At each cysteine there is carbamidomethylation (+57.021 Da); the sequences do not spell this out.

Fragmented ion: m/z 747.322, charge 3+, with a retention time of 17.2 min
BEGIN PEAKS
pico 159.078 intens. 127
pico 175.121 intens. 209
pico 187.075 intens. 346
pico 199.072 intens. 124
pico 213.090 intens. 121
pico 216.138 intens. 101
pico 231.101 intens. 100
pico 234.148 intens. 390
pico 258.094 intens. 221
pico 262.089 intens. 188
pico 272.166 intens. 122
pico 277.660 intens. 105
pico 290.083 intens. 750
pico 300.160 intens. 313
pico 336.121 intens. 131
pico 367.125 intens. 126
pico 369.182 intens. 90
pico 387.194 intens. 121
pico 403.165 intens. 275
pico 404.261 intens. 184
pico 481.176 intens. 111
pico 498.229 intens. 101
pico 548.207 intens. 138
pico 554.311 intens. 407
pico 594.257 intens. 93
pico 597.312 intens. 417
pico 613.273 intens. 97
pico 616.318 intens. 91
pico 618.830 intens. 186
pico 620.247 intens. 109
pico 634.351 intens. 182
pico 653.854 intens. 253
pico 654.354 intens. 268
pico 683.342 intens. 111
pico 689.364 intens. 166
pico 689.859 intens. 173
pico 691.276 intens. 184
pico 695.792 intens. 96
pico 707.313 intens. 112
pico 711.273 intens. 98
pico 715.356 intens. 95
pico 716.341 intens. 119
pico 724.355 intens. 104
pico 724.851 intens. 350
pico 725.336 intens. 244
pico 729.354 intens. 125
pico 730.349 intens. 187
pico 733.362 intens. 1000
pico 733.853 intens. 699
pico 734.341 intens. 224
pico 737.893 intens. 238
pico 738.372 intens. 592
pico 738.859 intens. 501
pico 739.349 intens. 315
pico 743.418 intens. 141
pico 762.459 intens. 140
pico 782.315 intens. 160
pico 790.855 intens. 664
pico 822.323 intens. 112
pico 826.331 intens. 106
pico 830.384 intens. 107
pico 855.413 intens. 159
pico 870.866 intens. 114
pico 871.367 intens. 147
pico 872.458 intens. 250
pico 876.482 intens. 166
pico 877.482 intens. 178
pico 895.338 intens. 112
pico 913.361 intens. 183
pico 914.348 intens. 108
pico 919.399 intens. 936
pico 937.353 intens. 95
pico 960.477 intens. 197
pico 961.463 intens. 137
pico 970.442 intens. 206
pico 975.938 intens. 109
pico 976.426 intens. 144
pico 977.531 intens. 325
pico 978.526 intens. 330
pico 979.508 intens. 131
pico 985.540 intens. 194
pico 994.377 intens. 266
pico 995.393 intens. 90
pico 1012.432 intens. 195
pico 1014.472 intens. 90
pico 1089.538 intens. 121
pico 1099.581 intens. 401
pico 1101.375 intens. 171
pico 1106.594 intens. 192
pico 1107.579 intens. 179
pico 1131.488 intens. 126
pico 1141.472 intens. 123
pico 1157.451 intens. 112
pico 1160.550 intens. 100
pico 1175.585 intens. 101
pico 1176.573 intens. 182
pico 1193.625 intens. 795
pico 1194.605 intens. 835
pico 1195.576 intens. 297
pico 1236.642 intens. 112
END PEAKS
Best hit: CELPCPAGSHGVQCAHSCGR (probable)
PTMs: only the fixed ones | Calculated mass: 2238.9139 Da | Bonds covered: 6 of 19 | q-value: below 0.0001 | Taxon: Homo sapiens | Residues whose order the peaks leave open: C1-E2, P6-H10, G11-G19
Peak labels: 175.121 y1, 231.101 y4-H2O++, 262.089 a2, 290.083 b2, 403.165 b3, 790.855 y15++, 870.866 y16++, 871.367 y16++ 13C, 919.399 y17++, 975.938 y18++, 1131.488 y10

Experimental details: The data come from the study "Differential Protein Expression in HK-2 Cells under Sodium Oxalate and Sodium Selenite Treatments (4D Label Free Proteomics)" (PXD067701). The material is from Homo sapiens. Sample conditions: strain: HK-2; material: cells. Digestion protease: trypsin. Instrument and fragmentation method: Q Exactive, HCD.